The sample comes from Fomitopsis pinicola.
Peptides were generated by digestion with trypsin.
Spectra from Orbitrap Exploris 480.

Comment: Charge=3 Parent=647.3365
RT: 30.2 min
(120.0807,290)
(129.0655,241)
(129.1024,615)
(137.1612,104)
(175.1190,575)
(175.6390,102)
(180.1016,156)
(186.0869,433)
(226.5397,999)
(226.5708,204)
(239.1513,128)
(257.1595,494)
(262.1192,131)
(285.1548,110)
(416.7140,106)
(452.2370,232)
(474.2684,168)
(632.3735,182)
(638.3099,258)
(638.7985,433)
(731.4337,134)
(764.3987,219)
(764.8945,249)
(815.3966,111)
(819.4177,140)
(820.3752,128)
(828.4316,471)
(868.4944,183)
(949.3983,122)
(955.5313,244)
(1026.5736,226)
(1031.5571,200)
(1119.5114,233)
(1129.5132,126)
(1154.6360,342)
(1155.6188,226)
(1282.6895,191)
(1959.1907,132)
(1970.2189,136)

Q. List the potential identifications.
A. GAGVGASSAQGAASHVTTVGVR - almost certain, 99%

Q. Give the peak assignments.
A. 175.1190 -> y1 +R; 632.3735 -> y6; 731.4337 -> y7 +V; 868.4944 -> y8 +H; 955.5313 -> y9 +S; 1026.5736 -> y10 +A; 1154.6360 -> y12 +GA; 1282.6895 -> y13 +Q; 764.3987 -> y16²⁺ +SSA; 828.4316 -> y18²⁺ +GA; 129.0655 -> b2 +GA; 186.0869 -> b3 +G; 285.1548 -> b4 +V; 257.1595 -> y2-NH3; 819.4177 -> y18-H2O²⁺; 764.8945 -> y16²⁺ isotope

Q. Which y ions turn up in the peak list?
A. y1, y6, y7, y8, y9, y10, y12, y13, y16 and y18.

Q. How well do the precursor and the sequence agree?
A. Computed m/z 647.3363, giving +0.3 ppm error.